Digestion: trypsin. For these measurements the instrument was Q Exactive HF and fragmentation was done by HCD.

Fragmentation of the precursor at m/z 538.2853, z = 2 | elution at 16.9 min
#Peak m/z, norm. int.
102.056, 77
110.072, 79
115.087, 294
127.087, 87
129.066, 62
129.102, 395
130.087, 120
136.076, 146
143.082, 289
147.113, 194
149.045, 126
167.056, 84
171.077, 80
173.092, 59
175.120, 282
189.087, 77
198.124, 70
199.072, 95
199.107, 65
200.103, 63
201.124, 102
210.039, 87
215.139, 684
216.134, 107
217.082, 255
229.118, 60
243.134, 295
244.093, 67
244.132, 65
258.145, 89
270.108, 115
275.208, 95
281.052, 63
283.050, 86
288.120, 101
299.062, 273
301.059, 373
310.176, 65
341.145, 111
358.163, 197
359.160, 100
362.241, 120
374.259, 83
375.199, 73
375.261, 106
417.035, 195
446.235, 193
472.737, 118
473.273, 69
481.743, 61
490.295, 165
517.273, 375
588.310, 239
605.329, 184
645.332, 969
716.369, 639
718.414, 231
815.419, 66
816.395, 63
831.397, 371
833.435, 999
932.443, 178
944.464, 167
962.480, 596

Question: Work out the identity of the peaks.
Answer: 833.435 y7; 215.139 a2; 962.480 y8; 129.102 y1-H2O; 243.134 b2; 718.414 y6; 358.163 b3; 147.113 y1; 605.329 y5; 944.464 y8-H2O; 490.295 y4; 362.241 y3; 130.087 y1-NH3; 472.737 y8-H2O++; 275.208 y2; 102.056 imm E; 473.273 y4-NH3; 815.419 y7-H2O; 481.743 y8++

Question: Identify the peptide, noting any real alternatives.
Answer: IEDLDQSKK
P(correct): 0.99